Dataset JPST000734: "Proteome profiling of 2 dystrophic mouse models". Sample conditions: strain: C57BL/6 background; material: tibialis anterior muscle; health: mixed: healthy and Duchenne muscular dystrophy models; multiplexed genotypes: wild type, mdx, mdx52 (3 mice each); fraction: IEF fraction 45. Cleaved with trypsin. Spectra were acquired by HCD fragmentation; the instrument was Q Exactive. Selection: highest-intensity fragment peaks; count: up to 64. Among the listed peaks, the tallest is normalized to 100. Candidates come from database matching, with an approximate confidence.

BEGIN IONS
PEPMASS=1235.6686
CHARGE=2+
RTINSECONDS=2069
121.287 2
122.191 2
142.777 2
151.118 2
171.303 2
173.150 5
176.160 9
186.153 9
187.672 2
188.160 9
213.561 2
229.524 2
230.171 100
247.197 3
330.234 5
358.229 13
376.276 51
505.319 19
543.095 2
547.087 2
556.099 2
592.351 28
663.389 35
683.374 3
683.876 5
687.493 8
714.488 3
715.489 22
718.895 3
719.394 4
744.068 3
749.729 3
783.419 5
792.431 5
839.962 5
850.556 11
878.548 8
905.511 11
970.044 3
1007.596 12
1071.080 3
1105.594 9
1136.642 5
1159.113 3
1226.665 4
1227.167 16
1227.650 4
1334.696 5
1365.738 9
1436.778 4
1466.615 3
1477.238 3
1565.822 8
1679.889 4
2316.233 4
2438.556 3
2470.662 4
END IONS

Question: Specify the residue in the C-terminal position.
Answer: That is lysine (K).

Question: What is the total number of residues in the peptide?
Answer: Peptide length = 15 residues.

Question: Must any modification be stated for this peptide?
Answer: Yep: a TMT 6/10/11-plex tag on the N-terminus, a TMT 6/10/11-plex tag on K2, deamidation on Q14 and a TMT 6/10/11-plex tag on K15.

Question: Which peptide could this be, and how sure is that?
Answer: [+229.1629]-QK[+229.1629]YEETQAELEASQ[+0.9840]K[+229.1629]
Assignment confidence: 99%

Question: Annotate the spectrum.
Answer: 376.28 -> y1 | 505.32 -> y2 | 592.35 -> y3 | 663.39 -> y4 | 792.43 -> y5 | 905.51 -> y6 | 1105.59 -> y8 | 1334.70 -> y10 | 358.23 -> b1 | 715.49 -> b2 | 878.55 -> b3 | 1007.60 -> b4 | 1136.64 -> b5 | 1365.74 -> b7 | 683.37 -> b7++ | 1436.78 -> b8 | 718.90 -> b8++ | 1565.82 -> b9 | 783.42 -> b9++ | 839.96 -> b10++ | 330.23 -> a1 | 687.49 -> a2 | 850.56 -> a3 | 1226.67 -> p-H2O++ | 1227.17 -> p-NH3++ | 230.17 -> cleaved tag | 683.88 -> b7++ isotope | 719.39 -> b8++ isotope

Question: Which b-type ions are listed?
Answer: b1, b2, b3, b4, b5, b7, b8, b9 and b10.

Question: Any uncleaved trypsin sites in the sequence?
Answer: 1 altogether: after K2.

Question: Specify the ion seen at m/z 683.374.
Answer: That's b7++ at m/z 683.374, in other words the first 7 residues (QKYEETQ), charge 2+.

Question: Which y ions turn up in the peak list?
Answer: y1, y2, y3, y4, y5, y6, y8 and y10.